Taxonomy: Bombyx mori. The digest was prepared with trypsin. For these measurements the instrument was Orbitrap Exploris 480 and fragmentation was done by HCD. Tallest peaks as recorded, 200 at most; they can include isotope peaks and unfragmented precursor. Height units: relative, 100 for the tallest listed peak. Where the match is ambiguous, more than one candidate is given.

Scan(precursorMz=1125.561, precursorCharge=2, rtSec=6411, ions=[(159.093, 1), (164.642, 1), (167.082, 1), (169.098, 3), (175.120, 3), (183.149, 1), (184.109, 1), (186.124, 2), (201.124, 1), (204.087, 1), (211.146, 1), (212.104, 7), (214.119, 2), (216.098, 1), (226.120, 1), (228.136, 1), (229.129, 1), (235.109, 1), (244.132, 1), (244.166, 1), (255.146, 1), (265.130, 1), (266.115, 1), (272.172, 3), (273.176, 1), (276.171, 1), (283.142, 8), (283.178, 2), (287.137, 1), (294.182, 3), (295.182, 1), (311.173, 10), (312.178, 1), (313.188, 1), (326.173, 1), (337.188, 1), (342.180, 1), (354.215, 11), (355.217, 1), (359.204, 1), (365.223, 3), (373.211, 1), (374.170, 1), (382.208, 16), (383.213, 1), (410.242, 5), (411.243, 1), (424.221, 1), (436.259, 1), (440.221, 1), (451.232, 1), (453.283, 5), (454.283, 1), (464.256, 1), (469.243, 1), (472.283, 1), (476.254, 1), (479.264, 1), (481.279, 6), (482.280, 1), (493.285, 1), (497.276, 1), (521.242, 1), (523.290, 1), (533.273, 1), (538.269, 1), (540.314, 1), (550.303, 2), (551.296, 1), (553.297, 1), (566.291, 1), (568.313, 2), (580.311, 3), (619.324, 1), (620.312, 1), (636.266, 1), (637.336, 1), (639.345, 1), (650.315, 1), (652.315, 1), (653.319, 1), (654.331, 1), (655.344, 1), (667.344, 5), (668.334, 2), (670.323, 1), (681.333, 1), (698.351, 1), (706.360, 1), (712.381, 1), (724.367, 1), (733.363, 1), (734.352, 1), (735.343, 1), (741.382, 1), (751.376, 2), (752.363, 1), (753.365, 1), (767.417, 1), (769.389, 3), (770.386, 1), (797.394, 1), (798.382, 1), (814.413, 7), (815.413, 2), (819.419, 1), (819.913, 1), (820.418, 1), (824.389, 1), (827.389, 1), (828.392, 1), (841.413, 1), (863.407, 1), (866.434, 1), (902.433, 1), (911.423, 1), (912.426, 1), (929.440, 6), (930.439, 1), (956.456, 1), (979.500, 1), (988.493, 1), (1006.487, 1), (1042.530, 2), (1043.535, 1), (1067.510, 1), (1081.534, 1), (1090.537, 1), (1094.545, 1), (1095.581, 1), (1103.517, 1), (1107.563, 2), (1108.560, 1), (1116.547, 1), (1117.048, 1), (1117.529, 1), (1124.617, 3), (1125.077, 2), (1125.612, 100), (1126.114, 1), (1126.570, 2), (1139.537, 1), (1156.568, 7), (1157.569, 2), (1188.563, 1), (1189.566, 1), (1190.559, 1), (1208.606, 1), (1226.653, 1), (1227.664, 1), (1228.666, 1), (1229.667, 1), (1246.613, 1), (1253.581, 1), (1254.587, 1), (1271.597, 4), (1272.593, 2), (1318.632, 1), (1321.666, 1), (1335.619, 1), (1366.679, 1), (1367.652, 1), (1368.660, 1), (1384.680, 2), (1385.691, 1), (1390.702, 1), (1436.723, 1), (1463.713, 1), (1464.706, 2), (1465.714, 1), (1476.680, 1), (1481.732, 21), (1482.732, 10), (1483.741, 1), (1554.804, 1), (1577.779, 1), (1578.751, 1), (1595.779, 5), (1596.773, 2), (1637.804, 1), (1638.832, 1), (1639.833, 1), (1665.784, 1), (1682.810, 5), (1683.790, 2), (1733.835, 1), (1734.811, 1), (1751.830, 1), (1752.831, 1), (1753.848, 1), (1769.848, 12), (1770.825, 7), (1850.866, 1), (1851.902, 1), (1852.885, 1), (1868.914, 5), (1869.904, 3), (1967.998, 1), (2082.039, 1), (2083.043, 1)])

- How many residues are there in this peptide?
  21 residues long.

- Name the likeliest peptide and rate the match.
    APNVVSSNPLDNLDFSSQAFK (high)

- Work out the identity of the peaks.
  169.10 -> b2, 183.15 -> int. PL-28, 184.11 -> int. PN-28, 186.12 -> int. NV-28, 211.15 -> int. PL, 212.10 -> int. PN, 214.12 -> int. NV, 216.10 -> int. SQ, 228.14 -> int. NL, 235.11 -> int. FS, 255.15 -> a3, 265.13 -> b3-18, 266.12 -> b3-17, 276.17 -> y2-18, 283.14 -> b3, 287.14 -> int. SQA, 294.18 -> y2, 311.17 -> int. PNV, 312.18 -> int. PNV isotope, 313.19 -> int. NVV, 326.17 -> int. PLD, 354.22 -> a4, 355.22 -> a4 isotope, 365.22 -> y3, 373.21 -> int. VVSS, 374.17 -> int. SSQA, 382.21 -> b4, 383.21 -> b4 isotope, 410.24 -> int. PNVV, 411.24 -> int. PNVV isotope, 453.28 -> a5, 454.28 -> a5 isotope, 464.26 -> b5-17, 476.25 -> y4-17, 481.28 -> b5, 482.28 -> b5 isotope, 493.29 -> y4, 497.28 -> int. PNVVS, 540.31 -> a6, 550.30 -> b6-18, 553.30 -> int. PLDNL, 568.31 -> b6, 580.31 -> y5, 637.34 -> b7-18, 650.32 -> y6-17, 655.34 -> b7, 667.34 -> y6, 751.38 -> b8-18, 752.36 -> b8-17, 753.37 -> b8-17 isotope, 769.39 -> b8, 770.39 -> b8 isotope, 797.39 -> y7-17, 814.41 -> y7, 815.41 -> y7 isotope, 866.43 -> b9, 911.42 -> y8-18, 929.44 -> y8, 930.44 -> y8 isotope, 1042.53 -> y9, 1043.54 -> y9 isotope, 1081.53 -> y20-17(2+), 1094.55 -> b11, 1116.55 -> precursor-18(2+), 1117.05 -> precursor-18(2+) isotope, 1139.54 -> y10-17, 1156.57 -> y10, 1157.57 -> y10 isotope, 1208.61 -> b12, 1253.58 -> y11-18, 1254.59 -> y11-18 isotope, 1271.60 -> y11, 1272.59 -> y11 isotope, 1366.68 -> y12-18, 1367.65 -> y12-17, 1368.66 -> y12-17 isotope, 1384.68 -> y12, 1385.69 -> y12 isotope, 1436.72 -> b14, 1463.71 -> y13-18, 1464.71 -> y13-17, 1465.71 -> y13-17 isotope, 1481.73 -> y13, 1482.73 -> y13 isotope, 1483.74 -> y13 2nd isotope, 1577.78 -> y14-18, 1578.75 -> y14-17, 1595.78 -> y14, 1596.77 -> y14 isotope, 1665.78 -> y15-17, 1682.81 -> y15, 1751.83 -> y16-18, 1752.83 -> y16-17, 1753.85 -> y16-17 isotope, 1769.85 -> y16, 1851.90 -> y17-17, 1868.91 -> y17, 1869.90 -> y17 isotope, 1968.00 -> y18, 2082.04 -> y19, 2083.04 -> y19 isotope

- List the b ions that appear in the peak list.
  b2, b3, b4, b5, b6, b7, b8, b9, b11, b12 and b14.

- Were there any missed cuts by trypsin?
  The peptide contains none.

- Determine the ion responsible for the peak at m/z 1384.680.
  The peak at m/z 1384.680 is y12: the last 12 residues (LDNLDFSSQAFK), charge 1+.

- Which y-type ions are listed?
  y2, y3, y4, y5, y6, y7, y8, y9, y10, y11, y12, y13, y14, y15, y16, y17, y18 and y19.